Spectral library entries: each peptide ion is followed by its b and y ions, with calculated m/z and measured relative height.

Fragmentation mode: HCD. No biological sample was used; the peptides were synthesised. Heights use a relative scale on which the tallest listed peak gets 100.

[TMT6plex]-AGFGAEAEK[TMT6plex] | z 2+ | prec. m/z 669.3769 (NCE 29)
301.207 : 70% (b1)
358.229 : 39% (b2)
376.276 : 100% (y1)
505.297 : 49% (b3)
576.355 : 67% (y3)
633.356 : 34% (b5)
705.398 : 31% (y4)
762.398 : 78% (b6)
776.435 : 16% (y5)
833.457 : 79% (y6)
962.478 : 64% (b8)
980.525 : 52% (y7)
1037.547 : 78% (y8)

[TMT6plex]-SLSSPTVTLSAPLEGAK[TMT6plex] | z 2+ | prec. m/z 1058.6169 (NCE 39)
317.202 : 47% (b1)
376.276 : 50% (y1)
430.286 : 44% (b2)
447.313 : 18% (y2)
504.334 : 63% (y3)
517.318 : 62% (b3)
604.350 : 58% (b4)
633.377 : 24% (y4)
701.403 : 2% (b5)
746.461 : 4% (y5)
802.451 : 27% (b6)
843.514 : 100% (y6)
900.519 : 1% (y16++)
901.519 : 25% (b7)
914.551 : 24% (y7)
1001.583 : 26% (y8)
1002.567 : 28% (b8)
1114.667 : 11% (y9)
1115.651 : 15% (b9)
1202.683 : 16% (b10)
1215.715 : 18% (y10)
1273.720 : 8% (b11)
1314.783 : 5% (y11)
1415.831 : 2% (y12)
1512.883 : 11% (y13)
1599.916 : 2% (y14)
1612.900 : 1% (b14)
1686.948 : 1% (y15)

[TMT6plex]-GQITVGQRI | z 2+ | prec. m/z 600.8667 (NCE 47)
132.102 : 4% (y1)
287.192 : 36% (b1)
288.203 : 11% (y2)
415.250 : 100% (b2)
416.262 : 18% (y3)
473.283 : 7% (y4)
528.334 : 47% (b3)
535.319 : 3% (b8++)
572.352 : 5% (y5)
629.382 : 48% (b4)
673.399 : 9% (y6)
728.450 : 8% (b5)
785.472 : 9% (b6)
786.483 : 6% (y7)

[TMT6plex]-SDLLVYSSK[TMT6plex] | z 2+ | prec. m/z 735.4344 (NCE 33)
317.202 : 13% (b1)
376.276 : 23% (y1)
432.229 : 96% (b2)
463.308 : 25% (y2)
545.313 : 54% (b3)
550.340 : 49% (y3)
658.397 : 94% (b4)
713.403 : 100% (y4)
757.466 : 84% (b5)
812.472 : 58% (y5)
920.529 : 29% (b6)
925.556 : 36% (y6)
1007.561 : 13% (b7)
1038.640 : 44% (y7)
1094.593 : 4% (b8)
1153.667 : 14% (y8)

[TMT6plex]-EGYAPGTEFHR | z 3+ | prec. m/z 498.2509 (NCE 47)
156.593 : 2% (y2++)
175.119 : 48% (y1)
312.178 : 12% (y2)
359.213 : 37% (b1)
416.234 : 100% (b2)
459.246 : 19% (y3)
579.298 : 61% (b3)
588.289 : 7% (y4)
650.335 : 15% (b4)
689.337 : 6% (y5)
746.358 : 17% (y6)
843.411 : 5% (y7)

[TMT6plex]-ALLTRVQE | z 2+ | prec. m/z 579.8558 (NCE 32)
276.119 : 35% (y2)
301.207 : 73% (b1)
392.766 : 81% (b5++)
414.291 : 62% (b2)
442.300 : 19% (b6++)
506.329 : 100% (b7++)
527.375 : 82% (b3)
628.423 : 22% (b4)
632.336 : 25% (y5)
745.420 : 36% (y6)
784.524 : 14% (b5)
858.504 : 48% (y7)

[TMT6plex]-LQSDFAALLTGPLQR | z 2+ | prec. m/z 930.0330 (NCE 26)
175.119 : 25% (y1)
303.178 : 5% (y2)
343.254 : 54% (b1)
471.313 : 33% (b2)
513.314 : 12% (y4)
558.345 : 13% (b3)
570.336 : 25% (y5)
671.383 : 25% (y6)
673.372 : 100% (b4)
784.468 : 20% (y7)
820.440 : 14% (b5)
891.477 : 19% (b6)
897.552 : 22% (y8)
962.514 : 28% (b7)
968.589 : 23% (y9)
1039.626 : 20% (y10)
1075.599 : 35% (b8)
1186.694 : 82% (y11)
1188.683 : 31% (b9)
1289.730 : 24% (b10)
1346.752 : 9% (b11)
1388.753 : 28% (y13)
1516.812 : 39% (y14)
1556.889 : 5% (b13)
1684.947 : 9% (b14)

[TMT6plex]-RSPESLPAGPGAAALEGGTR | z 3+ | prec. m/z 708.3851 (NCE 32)
175.119 : 8% (y1)
237.155 : 3% (b2++)
333.188 : 2% (y3)
350.203 : 16% (b4++)
386.271 : 4% (b1)
390.210 : 36% (y4)
393.719 : 30% (b5++)
423.227 : 3% (y9++)
450.261 : 71% (b6++)
473.303 : 4% (b2)
498.787 : 51% (b7++)
500.265 : 58% (y11++)
519.252 : 24% (y5)
528.775 : 28% (y12++)
534.306 : 72% (b8++)
562.817 : 100% (b9++)
564.294 : 2% (y13++)
611.343 : 8% (b10++)
612.820 : 92% (y14++)
632.336 : 36% (y6)
639.854 : 42% (b11++)
669.362 : 5% (y15++)
675.372 : 53% (b12++)
699.399 : 7% (b4)
703.373 : 57% (y7)
710.891 : 38% (b13++)
746.409 : 30% (b14++)
774.410 : 68% (y8)
786.431 : 15% (b5)
802.952 : 12% (b15++)
845.448 : 25% (y9)
867.473 : 21% (b16++)
895.984 : 3% (b17++)
899.515 : 76% (b6)
902.469 : 40% (y10)
924.494 : 4% (b18++)
975.018 : 5% (b19++)
999.522 : 67% (y11)
1056.543 : 58% (y12)
1067.605 : 29% (b8)
1124.626 : 43% (b9)
1127.580 : 33% (y13)
1224.633 : 47% (y14)
1278.700 : 1% (b11)
1337.717 : 1% (y15)
1349.737 : 2% (b12)
1424.749 : 5% (y16)

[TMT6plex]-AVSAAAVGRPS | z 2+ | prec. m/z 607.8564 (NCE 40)
203.103 : 100% (y2)
258.150 : 1% (y5++)
301.207 : 93% (b1)
329.188 : 4% (y7++)
359.204 : 5% (y3)
400.276 : 43% (b2)
416.225 : 9% (y4)
487.308 : 27% (b3)
506.809 : 69% (b9++)
515.294 : 7% (y5)
555.335 : 7% (b10++)
558.345 : 41% (b4)
586.331 : 10% (y6)
629.382 : 72% (b5)
657.368 : 12% (y7)
700.419 : 86% (b6)
728.405 : 14% (y8)
799.488 : 24% (b7)
815.437 : 35% (y9)
856.509 : 15% (b8)
914.505 : 27% (y10)

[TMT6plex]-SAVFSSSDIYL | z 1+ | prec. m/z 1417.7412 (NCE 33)
317.202 : 11% (b1)
388.239 : 32% (b2)
487.308 : 48% (b3)
634.376 : 36% (b4)
721.408 : 23% (b5)
808.440 : 12% (b6)
895.472 : 8% (b7)
1010.499 : 100% (b8)
1123.583 : 28% (b9)
1286.647 : 14% (b10)

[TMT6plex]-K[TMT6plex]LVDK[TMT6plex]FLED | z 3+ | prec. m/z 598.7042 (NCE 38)
263.087 : 3% (y2)
294.218 : 27% (b1++)
350.760 : 35% (b2++)
400.294 : 33% (b3++)
457.807 : 100% (b4++)
587.428 : 6% (b1)
636.436 : 9% (b5++)
700.512 : 4% (b2)
709.971 : 10% (b6++)
766.513 : 6% (b7++)
799.581 : 3% (b3)
880.498 : 33% (y5)
914.608 : 8% (b4)
995.525 : 17% (y6)
1094.593 : 8% (y7)
1207.677 : 6% (y8)

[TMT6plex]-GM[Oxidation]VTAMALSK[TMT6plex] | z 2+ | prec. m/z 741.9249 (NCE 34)
287.192 : 38% (b1)
376.276 : 100% (y1)
434.227 : 31% (b2)
463.308 : 90% (y2)
533.295 : 19% (b3)
576.392 : 55% (y3)
634.343 : 19% (b4)
647.429 : 72% (y4)
705.380 : 24% (b5)
778.469 : 45% (y5)
836.421 : 21% (b6)
849.507 : 69% (y6)
907.458 : 21% (b7)
950.554 : 55% (y7)
1049.623 : 17% (y8)
1107.574 : 9% (b9)